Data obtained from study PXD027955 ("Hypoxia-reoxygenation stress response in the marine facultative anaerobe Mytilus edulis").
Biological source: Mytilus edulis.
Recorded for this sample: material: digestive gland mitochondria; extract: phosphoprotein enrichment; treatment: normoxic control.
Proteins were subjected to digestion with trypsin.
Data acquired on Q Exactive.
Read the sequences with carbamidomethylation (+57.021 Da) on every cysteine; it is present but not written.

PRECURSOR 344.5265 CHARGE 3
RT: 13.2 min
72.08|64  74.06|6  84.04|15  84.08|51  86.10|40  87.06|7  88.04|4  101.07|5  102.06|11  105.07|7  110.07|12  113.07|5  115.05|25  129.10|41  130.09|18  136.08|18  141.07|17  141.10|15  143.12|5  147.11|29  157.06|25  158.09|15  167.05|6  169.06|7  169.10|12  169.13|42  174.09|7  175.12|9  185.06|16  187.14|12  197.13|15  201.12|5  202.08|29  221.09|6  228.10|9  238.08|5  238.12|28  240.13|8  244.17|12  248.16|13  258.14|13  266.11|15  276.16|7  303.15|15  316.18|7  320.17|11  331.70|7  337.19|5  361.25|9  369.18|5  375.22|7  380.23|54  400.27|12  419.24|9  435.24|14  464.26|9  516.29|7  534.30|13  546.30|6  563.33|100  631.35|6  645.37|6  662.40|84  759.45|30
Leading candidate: SNAPVYRPK
Match confidence: confident, 99%
Runners-up: none
PTMs: none; Chemical formula: C46H74N14O13; Calculated mass: 1030.5560 Da; Precursor mass error: +1.6 ppm; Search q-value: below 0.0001; Source protein: Choline dehydrogenase (MEDL_67507, A0A8S3VEU1)
Assignments:
- imm V, 72.08
- y1²⁺, 74.06
- imm K-NH3, 84.08
- imm N, 87.06
- y1-H2O, 129.10
- y1-NH3, 130.09
- imm Y, 136.08
- AP-CO internal, 141.10
- y1, 147.11
- AP internal, 169.10
- PV-CO internal, 169.13
- a2, 174.09
- b2-NH3, 185.06
- PV internal, 197.13
- b2, 202.08
- y2, 244.17
- YR internal, 320.17
- y5²⁺, 331.70
- y6²⁺, 380.23
- y3, 400.27
- VYR internal, 419.24
- y8-NH3²⁺, 464.26
- PVYR internal, 516.29
- y4-NH3, 546.30
- y4, 563.33
- y5-NH3, 645.37
- y5, 662.40
- y6, 759.45